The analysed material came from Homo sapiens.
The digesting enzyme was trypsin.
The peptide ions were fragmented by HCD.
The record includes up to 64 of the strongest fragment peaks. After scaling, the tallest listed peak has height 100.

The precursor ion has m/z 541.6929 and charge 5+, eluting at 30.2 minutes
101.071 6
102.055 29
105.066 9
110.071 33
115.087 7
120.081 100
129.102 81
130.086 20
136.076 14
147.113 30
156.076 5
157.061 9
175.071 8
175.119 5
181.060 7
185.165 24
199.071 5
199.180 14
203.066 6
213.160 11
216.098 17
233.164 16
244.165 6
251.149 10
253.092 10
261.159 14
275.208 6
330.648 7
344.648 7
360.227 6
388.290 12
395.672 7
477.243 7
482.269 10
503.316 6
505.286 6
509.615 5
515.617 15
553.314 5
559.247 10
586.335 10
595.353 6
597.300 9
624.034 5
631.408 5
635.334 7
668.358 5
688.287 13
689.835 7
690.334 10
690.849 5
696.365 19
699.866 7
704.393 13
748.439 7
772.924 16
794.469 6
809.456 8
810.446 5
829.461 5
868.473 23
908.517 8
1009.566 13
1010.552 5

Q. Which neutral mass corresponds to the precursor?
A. 2703.428 Da, found by subtracting 1.00728 from the m/z and multiplying the difference by 5.

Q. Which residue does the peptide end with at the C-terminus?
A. Lysine (K).

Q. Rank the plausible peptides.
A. SDKNNEFIVIHN(+0.98)GIITNYKDLKK - 0.99

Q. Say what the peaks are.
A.
- imm. E, 102.055
- imm. H, 110.071
- imm. F, 120.081
- y1-H2O, 129.102
- y1-NH3, 130.086
- imm. Y, 136.076
- y1, 147.113
- a2, 175.071
- int IV-CO, 185.165
- b2, 203.066
- int IV, 213.160
- int TN, 216.098
- int FI-CO, 233.164
- int IH, 251.149
- int HN(+0.98), 253.092
- int FI, 261.159
- y2, 275.208
- b6 2+, 344.648
- int FIV, 360.227
- y3, 388.290
- y4, 503.316
- y8 2+, 505.286
- y13 3+, 515.617
- y14 3+, 553.314
- b5, 559.247
- y15 3+, 586.335
- y16 3+, 624.034
- y5, 631.408
- b6, 688.287
- y12 2+, 704.393
- y13 2+, 772.924
- y6, 794.469
- y14 2+, 829.461
- y7, 908.517
- y8, 1009.566

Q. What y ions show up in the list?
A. y1, y2, y3, y4, y5, y6, y7, y8, y12, y13, y14, y15 and y16.

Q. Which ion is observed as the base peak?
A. The signal at m/z 120.081 corresponds to imm. F, namely the immonium ion of phenylalanine.

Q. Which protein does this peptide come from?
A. Glutamine--fructose-6-phosphate aminotransferase [isomerizing] 1 (GFPT1, Q06210), residues 112 to 134.

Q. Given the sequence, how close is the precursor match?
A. Theory gives m/z 541.6919; the error is then +1.8 ppm.